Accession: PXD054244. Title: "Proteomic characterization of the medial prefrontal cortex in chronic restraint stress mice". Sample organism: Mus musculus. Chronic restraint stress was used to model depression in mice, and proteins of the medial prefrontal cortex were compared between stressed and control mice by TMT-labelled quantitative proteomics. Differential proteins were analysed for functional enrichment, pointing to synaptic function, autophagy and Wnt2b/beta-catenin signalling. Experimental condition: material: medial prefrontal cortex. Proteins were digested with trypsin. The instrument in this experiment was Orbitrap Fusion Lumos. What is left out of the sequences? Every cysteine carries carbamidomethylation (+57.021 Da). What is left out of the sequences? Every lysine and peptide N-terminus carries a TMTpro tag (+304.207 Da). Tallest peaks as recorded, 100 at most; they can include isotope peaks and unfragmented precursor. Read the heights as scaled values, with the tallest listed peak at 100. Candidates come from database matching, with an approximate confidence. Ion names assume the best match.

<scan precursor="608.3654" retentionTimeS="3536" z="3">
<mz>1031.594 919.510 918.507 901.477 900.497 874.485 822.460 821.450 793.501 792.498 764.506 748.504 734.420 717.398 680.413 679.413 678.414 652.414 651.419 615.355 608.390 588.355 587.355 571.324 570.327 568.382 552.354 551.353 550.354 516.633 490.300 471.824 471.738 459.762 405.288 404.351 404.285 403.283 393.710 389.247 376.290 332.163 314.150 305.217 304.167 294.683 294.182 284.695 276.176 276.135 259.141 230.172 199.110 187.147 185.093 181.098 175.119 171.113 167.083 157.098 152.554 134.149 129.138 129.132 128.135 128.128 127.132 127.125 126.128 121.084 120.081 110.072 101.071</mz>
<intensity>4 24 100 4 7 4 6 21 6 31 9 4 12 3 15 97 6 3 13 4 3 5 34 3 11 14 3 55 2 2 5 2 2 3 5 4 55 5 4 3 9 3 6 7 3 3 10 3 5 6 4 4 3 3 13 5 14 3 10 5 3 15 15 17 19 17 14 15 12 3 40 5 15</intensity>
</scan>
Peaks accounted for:
| m/z | ion |
|---|---|
| 175.12 | y1 +R |
| 490.30 | y4 +TLT |
| 587.36 | y5 +P |
| 294.18 | y5++ |
| 734.42 | y6 +F |
| 821.45 | y7 +S |
| 918.51 | y8 +P |
| 459.76 | y8++ |
| 1031.59 | y9 +L |
| 404.29 | b1 +V |
| 551.35 | b2 +F |
| 679.41 | b3 +Q |
| 792.50 | b4 +L |
| 259.14 | y2-NH3 |
| 570.33 | y5-NH3 |
| 717.40 | y6-NH3 |
| 900.50 | y8-H2O |
| 901.48 | y8-NH3 |
| 376.29 | a1 |
| 651.42 | a3 |
| 764.51 | a4 |
| 157.10 | int PS-CO |
| 167.08 | int PS-H2O |
| 171.11 | int PT-CO |
| 181.10 | int PT-H2O |
| 185.09 | int PS |
| 199.11 | int PT |
| 276.14 | int FQ |
| 314.15 | int PSF-H2O |
| 332.16 | int PSF |
| 101.07 | immonium Q |
| 120.08 | immonium F |
| 305.22 | tag ion |
| 126.13 | reporter |
| 127.13 | reporter |
| 127.13 | reporter |
| 128.13 | reporter |
| 128.14 | reporter |
| 129.13 | reporter |
| 129.14 | reporter |
| 134.15 | reporter |
| 121.08 | immonium F 13C |
| 294.68 | y5++ 13C |
| 405.29 | b1 13C |
| 552.35 | b2 13C |
| 588.36 | y5 13C |
| 680.41 | b3 13C |
| 793.50 | b4 13C |
| 822.46 | y7 13C |
| 919.51 | y8 13C |
Peptide: VFQLLPSFPTLTR (confidence 99%)
Modifications: only the fixed ones
Calculated monoisotopic mass: 1822.0677 Da
Intensity explained: 90%
Cleavages seen: 10 of 12
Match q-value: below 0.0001
Source protein: Kinase suppressor of Ras 1 (Ksr1, Q61097)
Residues the ladder does not order: T10-T12